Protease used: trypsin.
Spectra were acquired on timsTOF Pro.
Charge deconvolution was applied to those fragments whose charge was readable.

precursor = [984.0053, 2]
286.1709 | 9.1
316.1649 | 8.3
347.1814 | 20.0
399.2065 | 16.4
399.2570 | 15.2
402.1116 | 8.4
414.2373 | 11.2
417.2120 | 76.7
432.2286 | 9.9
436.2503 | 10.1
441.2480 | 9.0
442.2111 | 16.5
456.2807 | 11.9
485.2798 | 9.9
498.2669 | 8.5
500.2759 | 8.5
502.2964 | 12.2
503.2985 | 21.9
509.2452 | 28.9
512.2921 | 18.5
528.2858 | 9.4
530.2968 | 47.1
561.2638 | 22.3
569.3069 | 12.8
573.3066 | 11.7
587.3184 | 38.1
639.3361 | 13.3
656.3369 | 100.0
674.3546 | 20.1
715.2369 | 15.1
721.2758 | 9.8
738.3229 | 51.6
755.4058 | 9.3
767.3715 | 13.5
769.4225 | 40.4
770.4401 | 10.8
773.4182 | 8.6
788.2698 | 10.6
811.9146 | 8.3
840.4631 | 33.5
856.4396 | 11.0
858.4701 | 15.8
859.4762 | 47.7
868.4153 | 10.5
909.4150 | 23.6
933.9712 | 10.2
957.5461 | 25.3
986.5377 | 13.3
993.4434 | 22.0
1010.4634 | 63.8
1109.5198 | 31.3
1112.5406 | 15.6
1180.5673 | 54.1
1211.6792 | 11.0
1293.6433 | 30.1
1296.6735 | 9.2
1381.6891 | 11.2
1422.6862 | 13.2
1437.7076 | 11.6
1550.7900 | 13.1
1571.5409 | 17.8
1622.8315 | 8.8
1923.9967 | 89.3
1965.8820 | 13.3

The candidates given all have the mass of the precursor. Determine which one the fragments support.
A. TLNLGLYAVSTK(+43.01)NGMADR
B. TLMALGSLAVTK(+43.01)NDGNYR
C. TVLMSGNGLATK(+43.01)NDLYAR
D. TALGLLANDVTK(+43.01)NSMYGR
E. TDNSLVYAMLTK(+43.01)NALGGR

The answer is B, TLMALGSLAVTK(+43.01)NDGNYR. Matched b and y ions stand at 1 for A, 15 for B, 0 for C, 2 for D and 2 for E.

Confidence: 90%
Interpreted peaks: y4 at 509.25, y6 at 738.32, y7 at 909.42, y8 at 1010.46, y9 at 1109.52, y10 at 1180.57, y11 at 1293.64, y13 at 1437.71, y14 at 1550.79, b4 at 417.21, b5 at 530.30, b6 at 587.32, b7 at 674.35, b9 at 858.47, b10 at 957.55, y6-NH3 at 721.28, y8-NH3 at 993.44, y14-NH3^2+ at 767.37, y16-NH3^2+ at 868.42, b4-H2O at 399.21, b5-H2O at 512.29, b6-H2O at 569.31, b7-H2O at 656.34, b8-H2O at 769.42, b9-H2O at 840.46, b12-H2O at 1211.68